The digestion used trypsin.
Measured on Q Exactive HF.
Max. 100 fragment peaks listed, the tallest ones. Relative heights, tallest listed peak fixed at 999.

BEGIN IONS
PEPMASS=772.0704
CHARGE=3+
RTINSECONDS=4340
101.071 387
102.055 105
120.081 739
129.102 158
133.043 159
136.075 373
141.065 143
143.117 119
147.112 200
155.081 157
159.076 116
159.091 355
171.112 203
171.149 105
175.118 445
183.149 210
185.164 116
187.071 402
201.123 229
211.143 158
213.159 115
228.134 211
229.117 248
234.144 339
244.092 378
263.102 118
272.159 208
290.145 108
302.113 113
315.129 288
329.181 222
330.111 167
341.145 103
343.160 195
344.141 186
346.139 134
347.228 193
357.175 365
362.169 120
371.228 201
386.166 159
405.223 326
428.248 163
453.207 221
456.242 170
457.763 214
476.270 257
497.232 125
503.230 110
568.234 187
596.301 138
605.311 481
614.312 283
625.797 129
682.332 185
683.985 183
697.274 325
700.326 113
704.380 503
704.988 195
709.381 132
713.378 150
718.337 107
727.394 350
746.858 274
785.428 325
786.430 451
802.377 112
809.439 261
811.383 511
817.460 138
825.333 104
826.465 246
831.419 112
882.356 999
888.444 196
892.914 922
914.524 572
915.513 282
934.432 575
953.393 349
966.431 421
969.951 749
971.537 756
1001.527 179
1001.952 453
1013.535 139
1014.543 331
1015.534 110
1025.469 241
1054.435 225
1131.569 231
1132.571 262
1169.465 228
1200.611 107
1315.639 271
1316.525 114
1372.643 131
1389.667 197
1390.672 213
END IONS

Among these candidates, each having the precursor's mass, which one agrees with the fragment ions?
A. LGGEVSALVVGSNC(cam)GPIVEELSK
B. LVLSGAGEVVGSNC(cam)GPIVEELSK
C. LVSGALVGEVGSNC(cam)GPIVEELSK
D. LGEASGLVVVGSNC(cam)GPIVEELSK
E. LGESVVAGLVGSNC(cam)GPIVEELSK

A, namely LGGEVSALVVGSNC(cam)GPIVEELSK. Matched b and y ions stand at 19 for A, 15 for B, 15 for C, 15 for D and 15 for E.

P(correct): 0.99
Fragment matches: [(102.055, "E immonium"), (129.102, "y1-H2O"), (133.043, "C(cam) immonium"), (143.117, "a2"), (147.112, "y1"), (171.112, "b2"), (228.134, "b3"), (234.144, "y2"), (244.092, "GGE internal"), (272.159, "SAL internal"), (329.181, "a4"), (343.160, "GGEV internal"), (347.228, "y3"), (357.175, "b4"), (371.228, "VSAL internal"), (428.248, "a5"), (456.242, "b5"), (457.763, "y8 2+"), (476.270, "y4"), (596.301, "b7-H2O"), (605.311, "y5"), (614.312, "b7"), (704.380, "y6"), (709.381, "b8-H2O"), (727.394, "b8"), (817.460, "y7"), (826.465, "b9"), (914.524, "y8"), (971.537, "y9"), (1131.569, "y10"), (1132.571, "y10 13C"), (1372.643, "y13-NH3"), (1389.667, "y13"), (1390.672, "y13 13C")]